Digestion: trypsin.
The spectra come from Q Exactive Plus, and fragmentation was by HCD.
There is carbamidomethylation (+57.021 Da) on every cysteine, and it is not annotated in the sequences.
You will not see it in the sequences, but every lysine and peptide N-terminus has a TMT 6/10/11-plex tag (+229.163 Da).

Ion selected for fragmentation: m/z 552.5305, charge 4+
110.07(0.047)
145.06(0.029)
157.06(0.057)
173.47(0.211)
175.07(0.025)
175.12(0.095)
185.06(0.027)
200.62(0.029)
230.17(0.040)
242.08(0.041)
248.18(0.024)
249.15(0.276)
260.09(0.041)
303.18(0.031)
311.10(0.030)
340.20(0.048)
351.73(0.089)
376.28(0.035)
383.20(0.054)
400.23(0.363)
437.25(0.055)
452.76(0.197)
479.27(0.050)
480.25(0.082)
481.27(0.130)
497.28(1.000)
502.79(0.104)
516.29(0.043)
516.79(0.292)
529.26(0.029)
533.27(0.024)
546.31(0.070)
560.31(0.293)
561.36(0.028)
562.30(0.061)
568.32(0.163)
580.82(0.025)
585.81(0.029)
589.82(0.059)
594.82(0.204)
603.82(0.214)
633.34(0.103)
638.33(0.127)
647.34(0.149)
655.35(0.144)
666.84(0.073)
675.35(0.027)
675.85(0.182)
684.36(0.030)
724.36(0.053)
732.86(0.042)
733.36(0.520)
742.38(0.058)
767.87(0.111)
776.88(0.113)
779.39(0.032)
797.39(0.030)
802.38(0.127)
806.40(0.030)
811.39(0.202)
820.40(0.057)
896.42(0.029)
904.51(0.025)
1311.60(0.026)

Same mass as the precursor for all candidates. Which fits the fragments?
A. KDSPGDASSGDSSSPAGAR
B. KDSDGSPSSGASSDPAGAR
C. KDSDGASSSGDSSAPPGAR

Answer: C (KDSDGASSSGDSSAPPGAR). Matching the b and y ions to the spectrum gives 3 for A, 6 for B and 21 for C.

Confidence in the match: very high, 99%
What each peak is: 497.28 is y5 | 733.36 is b11^2 | 400.23 is y4 | 560.31 is b7^2 | 516.79 is b6^2 | 249.15 is y5^2 | 603.82 is b8^2 | 594.82 is b8-18^2 | 811.39 is b13-18^2 | 452.76 is b4^2 | 675.85 is b10^2 | 568.32 is y6 | 647.34 is b9^2 | 655.35 is y7 | 481.27 is b5^2 | 776.88 is b12^2 | 767.87 is b12-18^2 | 175.12 is y1 | 351.73 is b2^2 | 480.25 is y5-17 | 666.84 is b10-18^2 | 742.38 is y8 | 157.06 is internal SS-18 | 820.40 is b13^2 | 383.20 is y4-17 | 724.36 is b11-18^2 | 242.08 is internal SDG-18 | 260.09 is internal SDG | 230.17 is whole tag | 303.18 is y3 | 896.42 is y10-18 | 200.62 is y4^2 | 145.06 is internal SG | 175.07 is internal SS | 904.51 is b4